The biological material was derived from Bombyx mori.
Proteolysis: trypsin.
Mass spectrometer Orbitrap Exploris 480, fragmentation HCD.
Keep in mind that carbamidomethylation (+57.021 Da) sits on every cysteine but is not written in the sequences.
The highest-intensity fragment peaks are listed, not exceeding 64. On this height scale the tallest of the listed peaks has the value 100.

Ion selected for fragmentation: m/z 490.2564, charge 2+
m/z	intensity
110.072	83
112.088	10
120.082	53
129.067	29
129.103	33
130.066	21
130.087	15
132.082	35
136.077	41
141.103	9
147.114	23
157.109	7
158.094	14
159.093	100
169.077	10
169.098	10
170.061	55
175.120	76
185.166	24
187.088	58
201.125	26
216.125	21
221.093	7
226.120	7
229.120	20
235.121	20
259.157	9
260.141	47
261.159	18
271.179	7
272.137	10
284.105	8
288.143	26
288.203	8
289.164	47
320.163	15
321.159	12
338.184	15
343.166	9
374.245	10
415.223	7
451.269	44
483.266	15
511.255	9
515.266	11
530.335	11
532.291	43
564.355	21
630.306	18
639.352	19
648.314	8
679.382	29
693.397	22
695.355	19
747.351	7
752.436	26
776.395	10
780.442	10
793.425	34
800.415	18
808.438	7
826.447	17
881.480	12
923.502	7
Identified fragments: imm W at 159.093, y1 at 175.120, y3 at 451.269, imm Y at 136.077, y6 at 793.425, y5 at 679.382, y4 at 564.355, y2 at 338.184, y1-17 at 158.094, y2-17 at 321.159, imm R-17 at 112.088, y6-17 at 776.395, int(NDL) at 343.166, b2-17 at 284.105, y1-18 at 157.109
Putative peptide: WNDLIYR (0.99)
Mods: none
Precursor mass error: +6.0 ppm
Intensity explained: 29%
Bonds covered: 6 of 6
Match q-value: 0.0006
Residues the ladder does not order: none